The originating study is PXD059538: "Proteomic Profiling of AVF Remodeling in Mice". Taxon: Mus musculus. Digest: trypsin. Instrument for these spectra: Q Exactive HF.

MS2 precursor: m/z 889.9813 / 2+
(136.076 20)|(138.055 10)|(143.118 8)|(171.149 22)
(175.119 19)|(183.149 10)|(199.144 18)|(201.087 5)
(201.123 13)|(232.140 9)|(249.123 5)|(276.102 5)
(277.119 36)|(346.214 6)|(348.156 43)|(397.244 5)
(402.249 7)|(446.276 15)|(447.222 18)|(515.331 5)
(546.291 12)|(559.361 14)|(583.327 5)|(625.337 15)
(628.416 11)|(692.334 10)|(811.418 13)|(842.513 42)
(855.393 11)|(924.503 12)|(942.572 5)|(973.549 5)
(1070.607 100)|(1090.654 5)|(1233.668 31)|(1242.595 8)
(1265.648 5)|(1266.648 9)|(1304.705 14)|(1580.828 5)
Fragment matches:
  446.276 y3 +WLK
  559.361 y4 +L
  842.513 y7 +PSV
  973.549 y8 +M
  1070.607 y9 +P
  1233.668 y10 +Y
  1304.705 y11 +A
  1580.828 y13 +FE
  199.144 b2 +VV
  346.214 b3 +F
  546.291 b5 +EA
  171.149 a2
  201.087 EA internal
  249.123 FE-28 internal
  277.119 FE internal
  348.156 FEA internal
  397.244 PSVL internal
  447.222 VFEA internal
  583.327 PSVLW internal
  625.337 PMPSVL internal
  136.076 imm Y
Candidate sequences:
* VVFEAYPMPSVLWLK 99%
Chemical formula: C88H131N17O20S
Calculated monoisotopic mass: 1777.9477 Da
Intensity explained: 71%
Source protein: Platelet-derived growth factor receptor beta (Pdgfrb, P05622)
Taxon: Mus musculus
Measured neutral mass: 1777.948 Da
Order not fixed by the main ion series: P9-V11, W13-K15
Likely also present: VTAQSTNSEETIEGEFNTVLLAVGR (3+, m/z 889.12): y1 175.119, b2 201.123, y2 232.140, y4 402.249, y5 515.331, y6 628.416, y9 942.572